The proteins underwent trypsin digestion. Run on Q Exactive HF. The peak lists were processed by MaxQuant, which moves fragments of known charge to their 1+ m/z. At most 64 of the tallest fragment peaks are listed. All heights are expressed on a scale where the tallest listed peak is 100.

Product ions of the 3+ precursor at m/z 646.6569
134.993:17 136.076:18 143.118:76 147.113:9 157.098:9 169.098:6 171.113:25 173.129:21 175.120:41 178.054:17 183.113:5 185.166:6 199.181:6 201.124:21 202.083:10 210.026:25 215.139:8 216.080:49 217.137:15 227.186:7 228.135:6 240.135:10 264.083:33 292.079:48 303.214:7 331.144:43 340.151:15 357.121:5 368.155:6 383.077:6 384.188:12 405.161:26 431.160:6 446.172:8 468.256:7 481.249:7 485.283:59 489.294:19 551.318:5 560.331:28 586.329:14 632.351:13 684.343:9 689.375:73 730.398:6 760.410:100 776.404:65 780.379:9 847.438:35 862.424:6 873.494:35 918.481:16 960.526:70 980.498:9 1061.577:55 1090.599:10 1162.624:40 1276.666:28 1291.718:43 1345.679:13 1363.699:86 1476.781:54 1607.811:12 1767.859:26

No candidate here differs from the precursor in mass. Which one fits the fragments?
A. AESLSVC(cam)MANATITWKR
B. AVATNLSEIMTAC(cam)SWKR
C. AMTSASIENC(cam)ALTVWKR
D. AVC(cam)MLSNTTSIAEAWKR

Option D: AVC(cam)MLSNTTSIAEAWKR.

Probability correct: 0.99
Fragment matches:
143.118  a2
171.113  b2
173.129  internal-LS-CO
175.120  y1
183.113  internal-LS-H2O
201.124  internal-LS
202.083  internal-SN
264.083  internal-C(cam)M-CO
292.079  internal-C(cam)M
303.214  y2
331.144  b3
405.161  internal-C(cam)ML
489.294  y3
560.331  y4
689.375  y5
760.410  y6
873.494  y7
960.526  y8
1061.577  y9
1162.624  y10
1276.666  y11
1345.679  y12-H2O
1363.699  y12
1476.781  y13
1607.811  y14
1767.859  y15